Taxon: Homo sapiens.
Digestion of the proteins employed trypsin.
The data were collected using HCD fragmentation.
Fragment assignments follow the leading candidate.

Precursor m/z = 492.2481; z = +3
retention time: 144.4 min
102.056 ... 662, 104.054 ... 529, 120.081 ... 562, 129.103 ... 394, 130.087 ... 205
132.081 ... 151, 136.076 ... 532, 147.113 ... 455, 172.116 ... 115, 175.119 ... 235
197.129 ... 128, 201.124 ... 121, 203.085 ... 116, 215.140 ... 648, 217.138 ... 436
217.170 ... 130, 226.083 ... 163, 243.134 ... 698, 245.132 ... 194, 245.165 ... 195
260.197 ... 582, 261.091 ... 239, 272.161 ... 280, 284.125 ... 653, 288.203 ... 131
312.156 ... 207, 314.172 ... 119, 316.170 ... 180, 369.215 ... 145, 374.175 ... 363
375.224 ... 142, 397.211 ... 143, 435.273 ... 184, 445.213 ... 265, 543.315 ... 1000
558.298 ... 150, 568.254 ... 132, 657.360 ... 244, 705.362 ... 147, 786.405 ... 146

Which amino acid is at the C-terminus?
K (lysine).

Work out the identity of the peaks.
147.11 y(1) +K
260.20 y(2) +L
375.22 y(3) +D
543.32 y(5) +PA
272.16 y(5)^2
657.36 y(6) +N
786.41 y(7) +E
243.13 b(2) +LE
374.18 b(3) +M
558.30 b(5) +IA
129.10 y(1)-H2O
130.09 y(1)-NH3
215.14 a(2)
203.09 AM internal
217.14 MI-CO internal
245.13 MI internal
261.09 EM internal
284.13 PAD internal
316.17 MIA internal
397.21 PADL internal
445.21 EMIA internal
102.06 immonium E
104.05 immonium M

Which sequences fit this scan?
1. LEMIAMENPADLK: almost certain, 99%

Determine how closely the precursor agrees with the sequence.
The calculated m/z comes out at 492.2475, for an error of +1.2 ppm.

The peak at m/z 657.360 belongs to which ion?
At m/z 657.360: y(6), corresponding to the last 6 residues (NPADLK), charge 1+.

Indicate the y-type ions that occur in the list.
y1, y2, y3, y5, y6 and y7.

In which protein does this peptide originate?
Ubiquitin-protein ligase E3A (UBE3A, Q05086), residues 540 to 552.